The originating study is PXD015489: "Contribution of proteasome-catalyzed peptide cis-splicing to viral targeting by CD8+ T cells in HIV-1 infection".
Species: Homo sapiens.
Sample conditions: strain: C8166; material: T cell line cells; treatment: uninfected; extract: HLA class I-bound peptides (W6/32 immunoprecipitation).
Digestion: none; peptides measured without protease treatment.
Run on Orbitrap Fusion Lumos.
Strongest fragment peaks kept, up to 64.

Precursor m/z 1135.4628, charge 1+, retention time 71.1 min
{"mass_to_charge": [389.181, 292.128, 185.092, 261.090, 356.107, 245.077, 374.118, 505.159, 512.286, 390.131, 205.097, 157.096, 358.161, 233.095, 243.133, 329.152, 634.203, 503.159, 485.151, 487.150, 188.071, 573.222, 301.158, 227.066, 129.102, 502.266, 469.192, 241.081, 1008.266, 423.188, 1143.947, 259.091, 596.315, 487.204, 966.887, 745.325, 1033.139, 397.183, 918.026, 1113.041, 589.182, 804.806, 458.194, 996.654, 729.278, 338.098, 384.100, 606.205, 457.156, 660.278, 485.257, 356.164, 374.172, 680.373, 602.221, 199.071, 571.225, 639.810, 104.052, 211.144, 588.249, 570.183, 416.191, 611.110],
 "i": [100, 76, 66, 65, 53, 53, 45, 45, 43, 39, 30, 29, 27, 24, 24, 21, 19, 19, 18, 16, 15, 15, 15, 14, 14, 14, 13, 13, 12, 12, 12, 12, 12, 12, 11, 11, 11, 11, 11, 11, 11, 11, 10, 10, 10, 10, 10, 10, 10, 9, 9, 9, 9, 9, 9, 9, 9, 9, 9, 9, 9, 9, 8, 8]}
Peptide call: MEEDELPSW
Confidence in the match: 99%
Lower-ranked matches: nothing close
Mods: none; Formula: C49H70N10O19S; Matched intensity: 48%; Stretches of unproven order: M1-E2
Labelled peaks: 389.181 y3 | 292.128 y2 | 261.090 b2 | 356.107 internal EED-18 | 374.118 internal EED | 505.159 b4 | 390.131 b3 | 205.097 y1 | 358.161 internal DEL | 233.095 a2 | 634.203 b5 | 503.159 internal EEDE | 487.150 b4-18 | 502.266 y4 | 487.204 internal EDEL | 729.278 b6-18 | 606.205 a5 | 104.052 M immonium